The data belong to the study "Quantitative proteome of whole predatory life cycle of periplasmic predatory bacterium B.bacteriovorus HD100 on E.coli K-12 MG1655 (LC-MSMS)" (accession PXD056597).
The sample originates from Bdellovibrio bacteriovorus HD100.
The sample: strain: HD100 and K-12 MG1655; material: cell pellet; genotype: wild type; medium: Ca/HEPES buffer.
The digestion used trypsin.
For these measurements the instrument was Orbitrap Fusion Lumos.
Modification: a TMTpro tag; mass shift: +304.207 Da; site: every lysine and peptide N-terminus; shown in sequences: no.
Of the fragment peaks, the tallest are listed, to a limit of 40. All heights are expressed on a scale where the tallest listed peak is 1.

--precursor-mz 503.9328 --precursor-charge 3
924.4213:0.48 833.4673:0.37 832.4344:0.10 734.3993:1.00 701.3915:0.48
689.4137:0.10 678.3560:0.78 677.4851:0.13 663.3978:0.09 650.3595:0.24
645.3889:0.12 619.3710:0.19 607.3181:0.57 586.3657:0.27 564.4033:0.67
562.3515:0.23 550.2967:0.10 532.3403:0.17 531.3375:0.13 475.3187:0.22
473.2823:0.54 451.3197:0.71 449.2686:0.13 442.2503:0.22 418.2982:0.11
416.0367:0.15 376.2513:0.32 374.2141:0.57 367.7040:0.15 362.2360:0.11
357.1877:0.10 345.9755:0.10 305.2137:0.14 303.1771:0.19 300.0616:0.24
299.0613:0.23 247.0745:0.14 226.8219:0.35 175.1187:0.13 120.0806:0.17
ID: GMGGAMDLVAGAR
Chance of being right: 99%
Modified residues: only the fixed ones
Formula: C56[13C]7H109N17[15N]2O19S2
Monoisotopic mass: 1508.7764 Da
Species: Bdellovibrio bacteriovorus
Interpreted peaks:
ion	m/z
y1 +R	175.1187
y3 +GA	303.1771
y4 +A	374.2141
y5 +V	473.2823
y6 +L	586.3657
y7 +D	701.3915
y8 +M	832.4344
b1 +G	362.2360
b3 +MG	550.2967
b4 +G	607.3181
b5 +A	678.3560
b7 +MD	924.4213
y4-NH3	357.1877
a5	650.3595
tag ion	305.2137